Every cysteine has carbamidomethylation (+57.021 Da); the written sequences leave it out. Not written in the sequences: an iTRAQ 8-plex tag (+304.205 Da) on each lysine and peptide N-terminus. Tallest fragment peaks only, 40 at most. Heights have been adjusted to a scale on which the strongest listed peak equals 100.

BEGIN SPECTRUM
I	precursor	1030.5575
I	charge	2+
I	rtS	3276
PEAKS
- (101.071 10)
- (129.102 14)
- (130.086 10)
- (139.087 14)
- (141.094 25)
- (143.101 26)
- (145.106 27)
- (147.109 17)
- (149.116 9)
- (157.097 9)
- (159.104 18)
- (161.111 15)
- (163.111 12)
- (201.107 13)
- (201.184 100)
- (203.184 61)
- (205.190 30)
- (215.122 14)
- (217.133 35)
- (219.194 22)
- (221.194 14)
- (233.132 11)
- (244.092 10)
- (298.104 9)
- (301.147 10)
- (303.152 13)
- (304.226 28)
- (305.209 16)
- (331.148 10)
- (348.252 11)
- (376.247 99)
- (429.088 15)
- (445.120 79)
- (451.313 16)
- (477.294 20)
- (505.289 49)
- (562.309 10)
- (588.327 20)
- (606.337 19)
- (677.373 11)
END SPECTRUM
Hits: {"AETAQDSSGLTPFK": "90%"}
Monoisotopic mass: 2059.1047 Da | Error: -2.1 ppm | Intensity explained: 31% | Precursor neutral mass: 2059.100 Da | Order taken from the database: Q5-F13
Peak annotations:
451.313	y(1)
376.247	b(1)
505.289	b(2)
606.337	b(3)
677.373	b(4)
562.309	y(8)-NH3++
588.327	b(3)-H2O
348.252	a(1)
477.294	a(2)
301.147	internal-TAQ
101.071	Q immonium
305.209	cleaved tag

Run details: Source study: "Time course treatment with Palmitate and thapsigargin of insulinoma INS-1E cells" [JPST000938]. The sample derives from Rattus rattus. Sample details: material: INS-1E insulinoma cells; strain: INS-1E. The peptides result from digestion with trypsin. Mass spectrometer LTQ Orbitrap Velos, fragmentation HCD.